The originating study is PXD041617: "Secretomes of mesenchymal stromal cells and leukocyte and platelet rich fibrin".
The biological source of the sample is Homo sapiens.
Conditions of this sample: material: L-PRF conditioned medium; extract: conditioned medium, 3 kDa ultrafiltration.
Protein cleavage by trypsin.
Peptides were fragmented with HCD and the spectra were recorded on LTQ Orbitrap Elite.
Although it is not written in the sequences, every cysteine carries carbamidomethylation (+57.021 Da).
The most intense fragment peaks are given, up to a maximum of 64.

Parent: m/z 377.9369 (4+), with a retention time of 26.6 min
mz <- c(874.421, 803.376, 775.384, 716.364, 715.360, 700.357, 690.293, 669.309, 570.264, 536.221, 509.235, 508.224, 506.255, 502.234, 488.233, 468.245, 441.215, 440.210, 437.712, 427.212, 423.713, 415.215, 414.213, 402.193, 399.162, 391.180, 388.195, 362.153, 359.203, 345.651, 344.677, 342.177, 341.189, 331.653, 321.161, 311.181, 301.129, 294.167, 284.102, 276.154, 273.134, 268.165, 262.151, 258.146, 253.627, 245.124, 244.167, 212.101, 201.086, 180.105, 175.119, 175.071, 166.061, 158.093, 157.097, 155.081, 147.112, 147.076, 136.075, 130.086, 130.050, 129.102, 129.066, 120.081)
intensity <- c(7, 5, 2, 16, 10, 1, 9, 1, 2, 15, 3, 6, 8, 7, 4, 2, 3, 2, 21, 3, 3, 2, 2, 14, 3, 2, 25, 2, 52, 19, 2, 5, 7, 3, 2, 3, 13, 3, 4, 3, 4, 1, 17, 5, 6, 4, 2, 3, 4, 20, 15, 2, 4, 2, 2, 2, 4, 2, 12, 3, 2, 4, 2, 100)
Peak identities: 120.081 = imm(F); 147.076 = a2; 155.081 = PG internal; 158.093 = y1-17; 175.071 = b2; 175.119 = y1; 180.105 = y3(2+); 201.086 = AE internal; 245.124 = y2-17; 262.151 = y2; 268.165 = PGI internal; 341.189 = y3-18; 342.177 = y3-17; 344.677 = y6-18(2+); 345.651 = b7(2+); 359.203 = y3; 399.162 = b4; 402.193 = b8(2+); 437.712 = b9(2+); 468.245 = PGIAE internal; 502.234 = b10(2+); 508.224 = a5; 536.221 = b5; 690.293 = b7; 775.384 = a8; 803.376 = b8; 874.421 = b9
What it could be:
  SSSHHPGIAEFPSR (very high, 99%)
Calculated mass: 1507.7168 Da; Protein: Fibrinogen alpha chain (FGA, P02671); Position in protein: 560-573; Organism: Homo sapiens; Observed mass: 1507.718 Da